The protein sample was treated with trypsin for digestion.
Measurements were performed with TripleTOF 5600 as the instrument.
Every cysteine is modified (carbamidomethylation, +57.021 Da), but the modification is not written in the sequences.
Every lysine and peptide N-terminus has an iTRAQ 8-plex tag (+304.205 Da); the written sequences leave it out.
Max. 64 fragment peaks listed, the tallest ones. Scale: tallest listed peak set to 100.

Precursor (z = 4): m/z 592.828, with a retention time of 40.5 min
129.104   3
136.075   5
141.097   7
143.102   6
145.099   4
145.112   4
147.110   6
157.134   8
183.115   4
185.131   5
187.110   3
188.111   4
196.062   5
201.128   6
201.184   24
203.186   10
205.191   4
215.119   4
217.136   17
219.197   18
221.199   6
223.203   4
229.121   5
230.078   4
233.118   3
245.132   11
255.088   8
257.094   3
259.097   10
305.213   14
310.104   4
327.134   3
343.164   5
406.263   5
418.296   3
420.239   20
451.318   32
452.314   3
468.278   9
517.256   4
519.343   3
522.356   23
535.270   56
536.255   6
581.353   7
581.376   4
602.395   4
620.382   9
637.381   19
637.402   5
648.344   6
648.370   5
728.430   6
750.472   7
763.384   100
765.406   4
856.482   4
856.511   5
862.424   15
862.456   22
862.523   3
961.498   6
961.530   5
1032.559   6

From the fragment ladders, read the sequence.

The precursor ion (m/z 592.828, charge 4+) has a neutral mass of 2367.283 Da.

y ladder as read from the C-terminus, with water plus a proton (19.018) as the base:
y1 451.318: +432.300 = K(+304.21)
y2 522.356: +71.038 = A
y3 637.381: +115.025 = D
y4 750.472: +113.091 = L/I
From the last y ion up to MH+: 1617.82 = a stretch of undetermined residues

Reading the b ions from the N-terminus, with a proton (1.007) as the start:
b1 420.239: +419.232 = D with the terminal +304.21
b2 535.270: +115.031 = D
b3 648.344: +113.074 = L/I
b4 763.384: +115.040 = D
b5 862.456: +99.072 = V
b6 961.530: +99.074 = V
b7 1032.559: +71.029 = A

b 1032.559 plus y 750.472 differs from the neutral mass plus two protons by 586.27 = a stretch of undetermined residues

Putting the steps together: DDLDVVA[586.27]LDAK. This is not a full sequence. Read L as L or I.

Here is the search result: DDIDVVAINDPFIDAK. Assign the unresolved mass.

586.27 = INDPF (calculated 586.275)
Calculated mass 2367.278 Da; observed 2367.283 Da.

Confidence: almost certain, 99%
Explained peaks: 157.134 is int(AI-CO), 185.131 is int(AI), 217.136 is int(PF-CO), 229.121 is int(DI), 230.078 is int(ND), 245.132 is int(PF), 305.213 is intact tag, 327.134 is int(NDP), 343.164 is int(IND), 420.239 is b1, 451.318 is y1, 517.256 is b2-H2O, 522.356 is y2, 535.270 is b2, 637.381 is y3, 648.344 is b3, 750.472 is y4, 763.384 is b4, 862.456 is b5, 961.530 is b6, 1032.559 is b7